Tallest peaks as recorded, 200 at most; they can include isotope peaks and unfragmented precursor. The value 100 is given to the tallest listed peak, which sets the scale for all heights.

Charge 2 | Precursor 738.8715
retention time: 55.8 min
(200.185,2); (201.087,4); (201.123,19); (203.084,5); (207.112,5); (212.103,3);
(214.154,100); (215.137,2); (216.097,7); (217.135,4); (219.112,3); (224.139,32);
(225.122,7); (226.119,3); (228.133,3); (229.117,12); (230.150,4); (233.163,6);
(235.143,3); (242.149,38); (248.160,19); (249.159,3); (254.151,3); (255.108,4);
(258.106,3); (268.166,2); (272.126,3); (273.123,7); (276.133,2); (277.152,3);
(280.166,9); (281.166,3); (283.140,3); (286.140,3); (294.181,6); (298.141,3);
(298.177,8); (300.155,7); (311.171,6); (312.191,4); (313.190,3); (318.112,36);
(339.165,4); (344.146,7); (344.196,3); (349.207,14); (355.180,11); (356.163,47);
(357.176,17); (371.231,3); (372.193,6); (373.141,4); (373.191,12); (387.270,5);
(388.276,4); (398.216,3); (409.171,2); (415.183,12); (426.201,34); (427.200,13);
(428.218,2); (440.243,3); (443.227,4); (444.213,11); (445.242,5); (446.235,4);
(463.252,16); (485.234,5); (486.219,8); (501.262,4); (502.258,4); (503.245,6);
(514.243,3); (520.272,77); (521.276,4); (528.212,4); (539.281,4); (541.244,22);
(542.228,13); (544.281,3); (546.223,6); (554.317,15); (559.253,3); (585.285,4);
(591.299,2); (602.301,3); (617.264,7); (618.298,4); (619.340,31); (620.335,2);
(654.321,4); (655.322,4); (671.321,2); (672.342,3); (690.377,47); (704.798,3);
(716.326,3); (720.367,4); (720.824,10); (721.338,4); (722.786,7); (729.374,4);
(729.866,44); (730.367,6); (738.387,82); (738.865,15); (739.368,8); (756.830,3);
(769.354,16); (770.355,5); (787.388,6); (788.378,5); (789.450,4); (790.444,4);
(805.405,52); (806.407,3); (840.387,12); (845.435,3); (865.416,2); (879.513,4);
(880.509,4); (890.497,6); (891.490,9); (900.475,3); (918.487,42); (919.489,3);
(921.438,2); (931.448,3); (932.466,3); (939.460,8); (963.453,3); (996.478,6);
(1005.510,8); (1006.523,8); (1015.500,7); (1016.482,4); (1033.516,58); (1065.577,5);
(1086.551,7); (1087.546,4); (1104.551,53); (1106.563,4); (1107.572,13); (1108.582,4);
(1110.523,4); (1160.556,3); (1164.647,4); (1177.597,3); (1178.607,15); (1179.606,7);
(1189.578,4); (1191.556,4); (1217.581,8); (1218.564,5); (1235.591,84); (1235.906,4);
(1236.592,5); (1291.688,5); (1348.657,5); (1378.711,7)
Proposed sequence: QIMADLDAVGNTTK - high
Modifications: none; Share of listed intensity explained: 65%; Bond coverage: 11 of 13; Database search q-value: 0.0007; Precursor neutral mass: 1475.728 Da; Stretches of unproven order: Q1-I2, T13-K14
Fragment matches: int DL-CO = 201.123 | int MA = 203.084 | a2 = 214.154 | int NT = 216.097 | b2-H2O = 224.139 | b2-NH3 = 225.122 | int AVG = 228.133 | int DL = 229.117 | y2-H2O = 230.150 | b2 = 242.149 | y2 = 248.160 | int DAV = 286.140 | int ADL = 300.155 | int MAD = 318.112 | int DLD = 344.146 | y3 = 349.207 | b3-H2O = 355.180 | b3-NH3 = 356.163 | b3 = 373.191 | int ADLD = 415.183 | y4-H2O = 445.242 | y4 = 463.252 | y5-H2O = 502.258 | y5-NH3 = 503.245 | y5 = 520.272 | y5 iso1 = 521.276 | b5-H2O = 541.244 | b5-NH3 = 542.228 | b5 = 559.253 | y12++ = 618.298 | y6 = 619.340 | b6-H2O = 654.321 | b6-H2O iso1 = 655.322 | b6 = 672.342 | y7 = 690.377 | precursor-H2O++ = 729.866 | precursor-H2O++ iso1 = 730.367 | b7-H2O = 769.354 | b7-H2O iso1 = 770.355 | y8-H2O = 787.388 | y8-NH3 = 788.378 | y8 = 805.405 | y8 iso1 = 806.407 | b8-H2O = 840.387 | y9-H2O = 900.475 | y9 = 918.487 | y9 iso1 = 919.489 | b9-H2O = 939.460 | b10-H2O = 996.478 | y10-H2O = 1015.500 | y10-NH3 = 1016.482 | y10 = 1033.516 | y11-H2O = 1086.551 | y11-H2O iso1 = 1087.546 | y11 = 1104.551 | b11-H2O = 1110.523 | y12-H2O = 1217.581 | y12-NH3 = 1218.564 | y12 = 1235.591 | y12 iso1 = 1236.592

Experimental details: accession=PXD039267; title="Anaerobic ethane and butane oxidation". Two anaerobic bioreactor enrichments seeded with wastewater sludge were fed ethane or butane with nitrate to study nitrate-dependent oxidation of short-chain gaseous alkanes by "Ca. Alkanivorans nitratireducens". Metaproteomics was done on biomass taken in Phase 1 (nitrate reduction to nitrite and dinitrogen) and Phase 2 (nitrite reduction to ammonium and dinitrogen) of batch tests for each reactor. Cell pellets washed in PBS, lysed in 5% SDS with DTT, alkylated with iodoacetamide, S-Trap digestion; nanoLC-MS/MS on Q Exactive HF-X; searched against closed MAGs in Proteome Discoverer. Sample conditions: organism: enrichment culture dominated by Candidatus Alkanivorans nitratireducens; material: enrichment culture cells; treatment: butane and nitrate; time: Phase 2 (nitrite reduction after nitrate depletion); setting: anaerobic bioreactor. The proteins had been digested by trypsin. Tandem mass spectra were obtained by HCD.